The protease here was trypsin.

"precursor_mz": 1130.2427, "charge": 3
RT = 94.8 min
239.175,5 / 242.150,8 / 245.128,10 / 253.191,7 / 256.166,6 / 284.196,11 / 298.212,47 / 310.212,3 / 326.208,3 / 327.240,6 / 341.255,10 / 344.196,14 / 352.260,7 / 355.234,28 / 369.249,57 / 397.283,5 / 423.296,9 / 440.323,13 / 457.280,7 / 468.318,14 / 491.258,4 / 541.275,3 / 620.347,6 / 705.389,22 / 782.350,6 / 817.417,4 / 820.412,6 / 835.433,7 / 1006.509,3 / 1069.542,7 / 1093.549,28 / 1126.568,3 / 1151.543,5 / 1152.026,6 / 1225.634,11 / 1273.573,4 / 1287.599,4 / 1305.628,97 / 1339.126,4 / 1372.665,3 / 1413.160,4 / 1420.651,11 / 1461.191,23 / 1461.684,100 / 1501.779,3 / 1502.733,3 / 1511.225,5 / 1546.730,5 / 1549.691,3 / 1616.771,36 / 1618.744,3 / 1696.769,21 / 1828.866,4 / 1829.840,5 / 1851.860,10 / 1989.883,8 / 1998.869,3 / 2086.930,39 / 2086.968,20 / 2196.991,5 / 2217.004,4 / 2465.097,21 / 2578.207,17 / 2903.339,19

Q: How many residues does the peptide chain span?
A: 31 residues in total.

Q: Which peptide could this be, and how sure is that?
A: ALLAVPFVLYSQPHGVFEDPDSSVDTLSQTR (very strong)

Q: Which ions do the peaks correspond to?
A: [(245.13, "int PF"), (284.20, "int LAV"), (298.21, "b3"), (341.26, "a4"), (344.20, "y6-H2O++"), (369.25, "b4"), (397.28, "int LLAV"), (440.32, "a5"), (457.28, "int PFVL"), (468.32, "b5"), (491.26, "y4"), (620.35, "int PFVLY"), (705.39, "y6"), (820.41, "y7"), (1006.51, "y9"), (1093.55, "y10"), (1151.54, "y21++"), (1305.63, "y12"), (1339.13, "y24++"), (1420.65, "y13"), (1461.19, "y26++"), (1549.69, "y14"), (1696.77, "y15"), (2086.97, "y19"), (2196.99, "y20-H2O"), (2465.10, "y22"), (2578.21, "y23")]

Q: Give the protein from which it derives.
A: IMP-specific 5'-nucleotidase 1 (SMACR_05391, A0A8S8ZNF0), residues 25 to 55.

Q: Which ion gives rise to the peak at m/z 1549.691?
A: The peak at m/z 1549.691 is the ion y14, which here means the last 14 residues (EDPDSSVDTLSQTR), charge 1+.

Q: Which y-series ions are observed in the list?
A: y4, y6, y7, y9, y10, y12, y13, y14, y15, y19, y21, y22, y23, y24 and y26.